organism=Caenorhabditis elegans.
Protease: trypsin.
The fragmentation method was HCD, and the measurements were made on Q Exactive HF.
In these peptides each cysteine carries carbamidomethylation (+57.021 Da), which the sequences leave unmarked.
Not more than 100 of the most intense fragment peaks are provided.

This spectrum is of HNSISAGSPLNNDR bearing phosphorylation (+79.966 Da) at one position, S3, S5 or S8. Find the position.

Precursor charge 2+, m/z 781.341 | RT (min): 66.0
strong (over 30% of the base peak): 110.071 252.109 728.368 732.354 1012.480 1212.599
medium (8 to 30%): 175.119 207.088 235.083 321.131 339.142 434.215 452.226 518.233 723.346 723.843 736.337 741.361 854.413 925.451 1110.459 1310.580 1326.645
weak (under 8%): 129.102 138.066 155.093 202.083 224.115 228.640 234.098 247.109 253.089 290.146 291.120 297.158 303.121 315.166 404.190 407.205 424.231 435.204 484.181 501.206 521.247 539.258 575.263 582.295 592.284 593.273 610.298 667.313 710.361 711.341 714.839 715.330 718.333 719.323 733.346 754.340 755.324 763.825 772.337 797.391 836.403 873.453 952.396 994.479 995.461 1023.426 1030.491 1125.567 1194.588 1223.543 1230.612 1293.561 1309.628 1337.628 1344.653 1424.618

Answer: S8 (HNSISAGS[Phospho]PLNNDR). Fits S8, not S5: b5 at 539.258, b6 at 610.298 and y8 at 952.396. When tested against b3 at 339.142, b4 at 452.226 and y10 at 1110.459, the placement at S8 holds and the placement at S3 does not.

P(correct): 99%
Labelled peaks:
immonium H: 110.071
y1: 175.119
NS internal: 202.083
a2: 224.115
b2-H2O: 234.098
b2-NH3: 235.083
b2: 252.109
y2: 290.146
NSI-H2O internal: 297.158
NSI internal: 315.166
b3-H2O: 321.131
b3: 339.142
y3: 404.190
a4: 424.231
b4-H2O: 434.215
b4-NH3: 435.204
b4: 452.226
y4-NH3: 501.206
y4: 518.233
b5-H2O: 521.247
b5: 539.258
b6-H2O: 592.284
b6-NH3: 593.273
b6: 610.298
b7: 667.313
y6-H2O: 710.361
y6-NH3: 711.341
y6: 728.368
precursor-H3PO4(2+): 732.354
b8-H3PO4: 736.337
precursor-H2O(2+): 772.337
y7-H3PO4: 797.391
y8-H3PO4: 854.413
y9-H3PO4: 925.451
y8: 952.396
y10-H3PO4: 1012.480
y9: 1023.426
y10: 1110.459
y11-H3PO4: 1125.567
y12-H3PO4: 1212.599
y11: 1223.543
y12: 1310.580
y13-H3PO4: 1326.645
y13: 1424.618